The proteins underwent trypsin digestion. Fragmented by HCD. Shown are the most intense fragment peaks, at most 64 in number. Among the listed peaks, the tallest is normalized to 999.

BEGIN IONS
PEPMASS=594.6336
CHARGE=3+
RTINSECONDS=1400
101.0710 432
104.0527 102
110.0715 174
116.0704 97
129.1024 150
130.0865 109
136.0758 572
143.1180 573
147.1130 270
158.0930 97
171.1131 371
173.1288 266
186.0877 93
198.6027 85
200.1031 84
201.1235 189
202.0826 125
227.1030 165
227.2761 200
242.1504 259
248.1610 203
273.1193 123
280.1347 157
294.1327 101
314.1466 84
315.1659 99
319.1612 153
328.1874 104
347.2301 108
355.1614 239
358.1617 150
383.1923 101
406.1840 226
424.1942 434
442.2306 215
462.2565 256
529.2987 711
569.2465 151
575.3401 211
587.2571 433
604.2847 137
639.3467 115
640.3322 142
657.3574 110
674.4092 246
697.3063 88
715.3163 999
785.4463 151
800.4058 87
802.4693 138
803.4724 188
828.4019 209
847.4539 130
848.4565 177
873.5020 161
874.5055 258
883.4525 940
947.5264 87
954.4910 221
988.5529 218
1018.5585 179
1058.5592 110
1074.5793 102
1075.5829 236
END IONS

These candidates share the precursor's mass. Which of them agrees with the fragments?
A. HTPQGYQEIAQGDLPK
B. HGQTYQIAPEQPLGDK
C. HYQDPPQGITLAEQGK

Answer: B (HGQTYQIAPEQPLGDK). How many b and y ions does each candidate match? 3 for A, 13 for B and 1 for C.

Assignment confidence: confident
Fragment matches: immonium Q (101.0710); immonium H (110.0715); y1-H2O (129.1024); y1-NH3 (130.0865); immonium Y (136.0758); int(LG-CO) (143.1180); y1 (147.1130); int(GQ-CO) (158.0930); int(LG) (171.1131); int(GQ) (186.0877); int(PE) (227.1030); int(QI) (242.1504); b5²⁺ (294.1327); y3 (319.1612); int(PEQ) (355.1614); b6²⁺ (358.1617); int(PLGD) (383.1923); b4-H2O (406.1840); b4 (424.1942); y8²⁺ (442.2306); y5 (529.2987); b5-H2O (569.2465); b5 (587.2571); y6-H2O (639.3467); y6-NH3 (640.3322); y6 (657.3574); b6-H2O (697.3063); b6 (715.3163); a7 (800.4058); b7 (828.4019); y8 (883.4525); y9 (954.4910)